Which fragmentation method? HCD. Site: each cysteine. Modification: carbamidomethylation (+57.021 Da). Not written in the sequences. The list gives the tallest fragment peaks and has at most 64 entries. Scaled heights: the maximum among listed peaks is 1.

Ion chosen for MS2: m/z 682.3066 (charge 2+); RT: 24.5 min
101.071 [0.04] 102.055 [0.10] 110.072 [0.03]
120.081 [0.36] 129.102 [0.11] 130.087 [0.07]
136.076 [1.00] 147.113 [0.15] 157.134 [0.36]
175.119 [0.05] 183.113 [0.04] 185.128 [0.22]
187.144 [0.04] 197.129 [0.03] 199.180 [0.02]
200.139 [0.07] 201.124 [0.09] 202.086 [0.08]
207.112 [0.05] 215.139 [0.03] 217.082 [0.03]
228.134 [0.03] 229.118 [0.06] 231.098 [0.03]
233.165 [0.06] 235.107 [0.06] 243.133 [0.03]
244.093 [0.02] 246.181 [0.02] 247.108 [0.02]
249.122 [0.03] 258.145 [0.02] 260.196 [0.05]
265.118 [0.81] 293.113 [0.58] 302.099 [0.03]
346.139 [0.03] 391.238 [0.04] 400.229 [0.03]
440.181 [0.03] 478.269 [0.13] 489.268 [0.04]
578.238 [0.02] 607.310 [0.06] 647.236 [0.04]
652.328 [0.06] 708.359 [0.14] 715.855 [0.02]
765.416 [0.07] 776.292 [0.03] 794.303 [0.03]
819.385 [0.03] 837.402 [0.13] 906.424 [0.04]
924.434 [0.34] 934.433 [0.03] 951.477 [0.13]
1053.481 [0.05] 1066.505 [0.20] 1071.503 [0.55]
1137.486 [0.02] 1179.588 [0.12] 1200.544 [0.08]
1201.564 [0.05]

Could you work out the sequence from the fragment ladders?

With a charge of 2+, the precursor at m/z 682.3066 amounts to 1362.599 Da as a neutral molecule.

y ladder (C-terminus first), start = water + proton (19.018):
y1 147.113: +128.095 = K
y2 260.196: +113.083 = L/I
y3 391.238: +131.042 = M
y4 478.269: +87.031 = S
y5 607.310: +129.041 = E
y6 708.359: +101.049 = T
y7 837.402: +129.043 = E
y8 924.434: +87.032 = S
y9 1071.503: +147.069 = F
y10 1200.544: +129.041 = E
Gap between the last y ion and the whole peptide (MH+): 163.06 = Y

From a start of one proton (1.007), the b ions read from the N-terminal end:
b2 293.113: +292.106 = a gap consistent with E + Y
b3 440.181: +147.068 = F

This spectrum was matched to YEFSETESMLK, which has a computed mass of 1362.601 Da. The mass differences alone cannot distinguish L from I.

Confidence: firm
Annotated peaks: 136.076 is imm Y, 265.118 is a2, 293.113 is b2, 1071.503 is y9, 120.081 is imm F, 924.434 is y8, 147.113 is y1, 708.359 is y6, 837.402 is y7, 478.269 is y4, 129.102 is y1-H2O, 102.055 is imm E, 1200.544 is y10, 130.087 is y1-NH3, 235.107 is int(FS), 607.310 is y5, 260.196 is y2, 207.112 is int(FS-CO), 391.238 is y3, 906.424 is y8-H2O, 440.181 is b3, 819.385 is y7-H2O, 217.082 is int(SE), 231.098 is int(ET)